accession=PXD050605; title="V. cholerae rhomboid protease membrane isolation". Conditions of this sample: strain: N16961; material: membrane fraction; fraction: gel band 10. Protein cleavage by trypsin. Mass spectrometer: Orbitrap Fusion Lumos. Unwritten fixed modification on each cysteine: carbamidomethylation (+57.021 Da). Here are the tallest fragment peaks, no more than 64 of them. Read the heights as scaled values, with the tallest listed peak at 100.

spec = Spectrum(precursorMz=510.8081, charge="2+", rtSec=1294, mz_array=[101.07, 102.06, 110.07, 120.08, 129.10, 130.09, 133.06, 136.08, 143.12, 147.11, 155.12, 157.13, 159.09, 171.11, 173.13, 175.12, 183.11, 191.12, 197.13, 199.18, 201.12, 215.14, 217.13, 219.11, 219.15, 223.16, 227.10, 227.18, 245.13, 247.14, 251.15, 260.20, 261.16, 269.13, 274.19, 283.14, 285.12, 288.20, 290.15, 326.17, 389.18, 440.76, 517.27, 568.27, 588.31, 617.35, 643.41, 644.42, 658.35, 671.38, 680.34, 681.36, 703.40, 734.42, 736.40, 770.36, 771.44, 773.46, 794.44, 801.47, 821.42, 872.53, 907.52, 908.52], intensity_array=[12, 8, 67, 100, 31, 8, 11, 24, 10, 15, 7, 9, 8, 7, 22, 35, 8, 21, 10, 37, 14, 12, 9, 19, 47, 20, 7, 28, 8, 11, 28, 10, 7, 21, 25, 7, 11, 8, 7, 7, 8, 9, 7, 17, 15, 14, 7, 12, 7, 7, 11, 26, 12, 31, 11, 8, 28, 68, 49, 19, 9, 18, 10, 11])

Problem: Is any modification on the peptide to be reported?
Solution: No reportable modification.

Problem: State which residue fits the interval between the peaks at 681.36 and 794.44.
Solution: Observed 113.08, residue mass 113.08, matched to leucine or isoleucine (L/I).

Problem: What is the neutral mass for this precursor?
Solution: First m/z − 1.00728, then × 2: 1019.602 Da.

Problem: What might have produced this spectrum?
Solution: ILLLYTER - almost certain, 99%

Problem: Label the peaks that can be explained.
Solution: 102.06 (Imm-E), 136.08 (Imm-Y), 175.12 (y1), 199.18 (a2), 227.18 (b2), 568.27 (y4), 681.36 (y5), 794.44 (y6), 907.52 (y7)

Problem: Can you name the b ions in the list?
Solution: b2.

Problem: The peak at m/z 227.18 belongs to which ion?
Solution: m/z 227.18 corresponds to b2, i.e. the first 2 residues (IL), charge 1+.